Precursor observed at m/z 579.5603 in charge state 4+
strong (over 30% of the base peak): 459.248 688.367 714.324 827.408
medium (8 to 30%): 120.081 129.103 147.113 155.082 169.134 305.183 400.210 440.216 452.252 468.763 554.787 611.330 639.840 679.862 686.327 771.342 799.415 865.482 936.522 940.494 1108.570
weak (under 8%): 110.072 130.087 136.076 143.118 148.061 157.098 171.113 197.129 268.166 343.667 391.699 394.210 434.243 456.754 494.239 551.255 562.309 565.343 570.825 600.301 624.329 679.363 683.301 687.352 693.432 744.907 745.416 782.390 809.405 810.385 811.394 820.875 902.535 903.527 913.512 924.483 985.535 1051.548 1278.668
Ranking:
* LNEHGYILPGLGDAGDKIFGTK (0.99)
Calculated mass: 2314.1957 Da
Precursor error: +7.1 ppm
Backbone bonds with an ion: 15 of 21
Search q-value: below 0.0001
Protein match: Uracil phosphoribosyltransferase (upp, Q72DA4)
Protein positions: 187-208
Organism: Nitratidesulfovibrio vulgaris
Observed mass: 2314.212 Da
Order taken from the database: L1-H4, G15-D16, K17-I18, G20-T21
Marked peaks:
147.113 y1
305.183 y3
452.252 y4
693.432 y6
865.482 y8
936.522 y9
468.763 y9++
1051.548 y10
1108.570 y11
554.787 y11++
611.330 y12++
1278.668 y13
639.840 y13++
688.367 y14++
459.248 y14+++
744.907 y15++
494.239 b4
551.255 b5
714.324 b6
827.408 b7
940.494 b8
129.103 y1-H2O
130.087 y1-NH3
434.243 y4-H2O
679.363 y14-H2O++
809.405 b7-H2O
810.385 b7-NH3
624.329 b12-NH3++
686.327 a6
799.415 a7
143.118 GL-CO internal
155.082 PG internal
171.113 GL internal
268.166 LPG internal
440.216 PGLGD internal
110.072 imm. H
120.081 imm. F
136.076 imm. Y
679.862 y14-H2O++ 13C

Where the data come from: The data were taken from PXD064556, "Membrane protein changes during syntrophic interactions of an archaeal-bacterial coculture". Organisms in this study: Nitratidesulfovibrio vulgaris str. Hildenborough and Methanococcus maripaludis S2. Experimental condition: material: whole cells; medium: CCMA medium, anaerobic, 37 °C; time: stationary phase. The digesting enzyme was trypsin. These are HCD spectra acquired on Orbitrap Exploris 480.